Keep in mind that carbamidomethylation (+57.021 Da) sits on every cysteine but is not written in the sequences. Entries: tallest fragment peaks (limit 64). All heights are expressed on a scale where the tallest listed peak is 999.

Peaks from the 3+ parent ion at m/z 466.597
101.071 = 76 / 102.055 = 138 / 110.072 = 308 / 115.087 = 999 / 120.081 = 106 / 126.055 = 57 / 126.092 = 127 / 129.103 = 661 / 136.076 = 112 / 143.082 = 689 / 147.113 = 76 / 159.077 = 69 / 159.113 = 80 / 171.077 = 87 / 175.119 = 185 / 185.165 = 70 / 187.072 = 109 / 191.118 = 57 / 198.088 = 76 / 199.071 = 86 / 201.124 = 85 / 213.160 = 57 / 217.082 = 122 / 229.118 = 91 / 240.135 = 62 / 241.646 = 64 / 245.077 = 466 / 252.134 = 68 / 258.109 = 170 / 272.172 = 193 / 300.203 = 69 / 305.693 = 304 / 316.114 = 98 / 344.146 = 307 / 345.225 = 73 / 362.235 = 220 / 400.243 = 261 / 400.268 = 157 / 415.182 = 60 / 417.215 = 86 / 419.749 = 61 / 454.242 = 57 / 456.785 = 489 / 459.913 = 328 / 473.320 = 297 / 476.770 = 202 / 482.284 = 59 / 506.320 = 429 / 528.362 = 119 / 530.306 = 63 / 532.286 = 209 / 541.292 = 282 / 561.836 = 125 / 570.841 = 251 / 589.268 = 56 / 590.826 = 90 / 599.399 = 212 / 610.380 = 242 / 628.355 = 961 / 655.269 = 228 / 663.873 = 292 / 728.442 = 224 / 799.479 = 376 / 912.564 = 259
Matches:
1) AADEVLAEAKKPR	99%
Chemical formula: C60H104N18O20; Backbone bonds with an ion: 12 of 12; Observed mass: 1396.769 Da
Assigned peaks:
Imm-E 102.055
a2 115.087
b2 143.082
AD-CO internal 159.077
y1 175.119
VL-CO internal 185.165
AD internal 187.072
EV-CO internal 201.124
VL internal 213.160
DE-CO internal 217.082
EV internal 229.118
DE internal 245.077
b3 258.109
y2 272.172
y5 2+ 300.203
ADE internal 316.114
DEV internal 344.146
y7 2+ 400.243
y3 400.268
ADEV internal 415.182
y8 2+ 456.785
y9 2+ 506.320
y4 528.362
y10-H2O 2+ 561.836
y10 2+ 570.841
y5 599.399
y11 2+ 628.355
y12 2+ 663.873
y6 728.442
y7 799.479
y8 912.564

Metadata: Source species: Homo sapiens. Recorded for this sample: strain: K562; material: nuclear fraction; extract: total protein; method: nanoLC-MS/MS Q Exactive Plus, data-dependent. Protein cleavage by trypsin. Fragmented by HCD.